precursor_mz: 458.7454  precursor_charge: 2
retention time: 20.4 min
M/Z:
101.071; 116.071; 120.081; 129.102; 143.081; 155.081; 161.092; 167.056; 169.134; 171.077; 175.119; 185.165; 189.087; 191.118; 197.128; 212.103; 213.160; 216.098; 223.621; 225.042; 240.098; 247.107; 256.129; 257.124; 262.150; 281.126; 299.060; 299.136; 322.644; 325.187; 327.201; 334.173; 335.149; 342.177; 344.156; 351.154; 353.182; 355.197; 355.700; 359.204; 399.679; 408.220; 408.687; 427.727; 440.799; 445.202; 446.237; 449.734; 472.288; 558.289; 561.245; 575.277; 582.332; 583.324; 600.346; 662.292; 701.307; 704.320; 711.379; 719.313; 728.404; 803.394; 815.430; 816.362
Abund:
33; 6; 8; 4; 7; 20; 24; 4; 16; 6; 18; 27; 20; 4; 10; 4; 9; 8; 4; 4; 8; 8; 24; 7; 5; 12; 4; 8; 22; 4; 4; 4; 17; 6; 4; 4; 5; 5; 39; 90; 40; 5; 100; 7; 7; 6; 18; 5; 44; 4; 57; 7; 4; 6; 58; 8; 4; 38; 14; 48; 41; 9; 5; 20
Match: TSQQLPSR, 0.99
PTMs: none
Precursor mass error: -1.2 ppm
Bond coverage: 7 of 7
Source protein: Uncharacterized protein (BN1205_066670, V4ZF76)
Observed mass: 915.476 Da
Identified fragments: 101.071 = immonium Q | 161.092 = a2 | 171.077 = b2-H2O | 175.119 = y1 | 189.087 = b2 | 262.150 = y2 | 299.136 = b3-H2O | 342.177 = y3-NH3 | 344.156 = internal SQQ | 355.700 = y6-H2O(2+) | 359.204 = y3 | 408.220 = y7(2+) | 445.202 = b4 | 472.288 = y4 | 558.289 = b5 | 582.332 = y5-H2O | 583.324 = y5-NH3 | 600.346 = y5 | 711.379 = y6-NH3 | 728.404 = y6 | 815.430 = y7

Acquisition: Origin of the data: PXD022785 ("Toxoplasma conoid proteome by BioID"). Taxon: Toxoplasma gondii RH. Sample details: strain: RH Δku80 TATi; material: tachyzoites; treatment: biotin; dose: 150 µM; time: 24 h; medium: ED1 medium in human foreskin fibroblasts; extract: streptavidin pulldown. Digestion protease: trypsin. Acquisition instrument: Q Exactive.